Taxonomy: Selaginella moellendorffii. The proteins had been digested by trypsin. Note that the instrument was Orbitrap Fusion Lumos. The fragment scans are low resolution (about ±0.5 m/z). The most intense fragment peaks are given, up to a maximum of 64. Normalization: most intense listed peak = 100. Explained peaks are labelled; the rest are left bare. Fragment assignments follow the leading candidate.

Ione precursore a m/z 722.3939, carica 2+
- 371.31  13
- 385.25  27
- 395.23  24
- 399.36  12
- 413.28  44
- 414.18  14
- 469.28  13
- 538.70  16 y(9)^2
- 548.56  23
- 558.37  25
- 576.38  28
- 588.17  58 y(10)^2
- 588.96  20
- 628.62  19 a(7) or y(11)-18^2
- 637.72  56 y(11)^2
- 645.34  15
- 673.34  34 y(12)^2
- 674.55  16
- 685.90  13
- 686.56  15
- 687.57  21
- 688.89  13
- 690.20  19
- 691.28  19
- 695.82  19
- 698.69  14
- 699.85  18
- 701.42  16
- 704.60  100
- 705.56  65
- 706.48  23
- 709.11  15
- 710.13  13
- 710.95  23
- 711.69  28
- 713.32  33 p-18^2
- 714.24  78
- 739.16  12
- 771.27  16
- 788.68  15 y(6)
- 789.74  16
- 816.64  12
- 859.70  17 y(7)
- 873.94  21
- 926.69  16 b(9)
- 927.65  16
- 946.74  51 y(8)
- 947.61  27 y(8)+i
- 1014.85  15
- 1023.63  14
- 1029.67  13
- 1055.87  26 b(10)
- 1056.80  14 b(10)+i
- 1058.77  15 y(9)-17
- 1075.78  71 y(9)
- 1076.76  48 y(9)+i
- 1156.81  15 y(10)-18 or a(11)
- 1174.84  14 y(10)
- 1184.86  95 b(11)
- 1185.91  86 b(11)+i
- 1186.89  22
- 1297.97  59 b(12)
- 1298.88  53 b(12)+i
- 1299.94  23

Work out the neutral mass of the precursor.
Mass (neutral) 1442.773 Da, computed as (m/z − 1.00728) × 2.

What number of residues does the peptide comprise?
Residue count: 13.

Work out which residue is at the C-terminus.
Lysine, i.e. K.

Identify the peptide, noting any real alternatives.
  VAVVESANREELK (99%)

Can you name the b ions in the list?
b9, b10, b11 and b12.

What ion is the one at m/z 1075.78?
The signal at m/z 1075.78 corresponds to y(9), namely the last 9 residues (ESANREELK), charge 1+.